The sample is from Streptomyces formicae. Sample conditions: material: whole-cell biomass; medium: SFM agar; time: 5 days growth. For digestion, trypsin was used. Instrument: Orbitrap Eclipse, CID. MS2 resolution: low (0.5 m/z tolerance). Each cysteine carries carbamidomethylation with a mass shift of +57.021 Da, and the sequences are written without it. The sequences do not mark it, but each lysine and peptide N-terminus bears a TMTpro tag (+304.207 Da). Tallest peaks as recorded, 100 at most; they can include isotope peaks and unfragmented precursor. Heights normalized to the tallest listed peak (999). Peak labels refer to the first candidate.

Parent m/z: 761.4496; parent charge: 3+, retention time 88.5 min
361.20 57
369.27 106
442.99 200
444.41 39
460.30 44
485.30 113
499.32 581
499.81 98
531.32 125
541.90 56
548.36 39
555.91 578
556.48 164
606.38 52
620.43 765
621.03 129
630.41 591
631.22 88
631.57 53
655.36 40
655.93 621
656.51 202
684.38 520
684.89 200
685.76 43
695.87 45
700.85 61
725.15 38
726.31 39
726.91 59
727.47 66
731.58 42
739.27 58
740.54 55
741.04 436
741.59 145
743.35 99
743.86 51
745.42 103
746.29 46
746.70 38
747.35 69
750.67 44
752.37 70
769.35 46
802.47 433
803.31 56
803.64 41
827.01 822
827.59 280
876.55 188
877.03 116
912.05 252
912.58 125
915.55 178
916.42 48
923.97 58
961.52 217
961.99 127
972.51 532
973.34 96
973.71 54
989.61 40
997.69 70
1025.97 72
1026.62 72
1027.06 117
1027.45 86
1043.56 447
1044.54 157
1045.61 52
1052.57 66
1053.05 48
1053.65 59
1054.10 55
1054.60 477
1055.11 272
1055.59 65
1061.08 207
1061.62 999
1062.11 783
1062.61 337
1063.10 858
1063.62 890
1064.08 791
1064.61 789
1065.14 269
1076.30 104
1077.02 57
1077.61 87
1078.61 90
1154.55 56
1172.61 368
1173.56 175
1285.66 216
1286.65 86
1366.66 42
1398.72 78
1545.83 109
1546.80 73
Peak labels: y3 (361.20); y4 (460.30); y5 (531.32); y6 (630.41); y7 (745.42); y8 (802.47); y9 (915.55); y10 (972.51); y11 (1043.56); y12 (1172.61); y13 (1285.66); y14 (1398.72); y15 (1545.83); b1(2+) (369.27); b2(2+) (442.99); b3 (997.69); b3(2+) (499.32); b4(2+) (555.91); b5(2+) (620.43); b6(2+) (655.93); b7(2+) (684.38); b8(2+) (741.04); b10(2+) (827.01); b11(2+) (876.55); b12(2+) (912.05); b13(2+) (961.52); b15(2+) (1054.60); y7-H2O (727.47); y12-H2O (1154.55); y6 isotope (631.22); y7 isotope (746.29); y8 isotope (803.31); y9 isotope (916.42); y10 isotope (973.34); y11 isotope (1044.54); y12 isotope (1173.56); y13 isotope (1286.65); y15 isotope (1546.80)
Best hit: KFLLEAGIGDVAVADR, probability 50%; alternatively KFLLEAGLGDVAVADR, probability 50%
Leucine and isoleucine cannot be told apart here.